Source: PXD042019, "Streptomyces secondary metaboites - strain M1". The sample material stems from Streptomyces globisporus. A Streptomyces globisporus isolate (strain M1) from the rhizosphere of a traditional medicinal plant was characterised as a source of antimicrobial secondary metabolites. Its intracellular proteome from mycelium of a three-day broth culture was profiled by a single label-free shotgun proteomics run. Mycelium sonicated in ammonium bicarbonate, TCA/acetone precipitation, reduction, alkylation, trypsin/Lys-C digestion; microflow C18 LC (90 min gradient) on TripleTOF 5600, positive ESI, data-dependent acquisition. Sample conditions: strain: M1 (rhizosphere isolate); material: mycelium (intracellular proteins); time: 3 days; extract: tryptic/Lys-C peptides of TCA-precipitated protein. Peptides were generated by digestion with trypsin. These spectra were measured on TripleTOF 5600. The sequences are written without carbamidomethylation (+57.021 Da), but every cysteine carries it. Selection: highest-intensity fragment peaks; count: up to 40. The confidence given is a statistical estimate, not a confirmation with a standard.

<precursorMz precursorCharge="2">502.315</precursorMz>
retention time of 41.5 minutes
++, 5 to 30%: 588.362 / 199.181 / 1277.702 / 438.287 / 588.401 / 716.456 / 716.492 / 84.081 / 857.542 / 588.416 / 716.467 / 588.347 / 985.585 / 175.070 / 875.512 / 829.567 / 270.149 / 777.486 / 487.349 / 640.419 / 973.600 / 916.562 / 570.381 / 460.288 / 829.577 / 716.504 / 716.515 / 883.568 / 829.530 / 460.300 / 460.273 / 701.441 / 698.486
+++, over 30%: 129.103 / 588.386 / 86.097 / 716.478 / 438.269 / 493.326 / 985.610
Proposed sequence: SSLKTAIRK
Match confidence: 90%
Modified residues: none | Theoretical neutral mass: 1002.6186 Da | Share of listed intensity explained: 41% | Bond coverage: 3 of 8 | Protein's organism: Streptomyces globisporus
Peak assignments:
588.386: y5+
716.478: y6+
829.567: y7+
175.070: b2+
129.103: y1-H2O+
570.381: y5-H2O+
270.149: b3-H2O+
84.081: immonium K-NH3
86.097: immonium L/I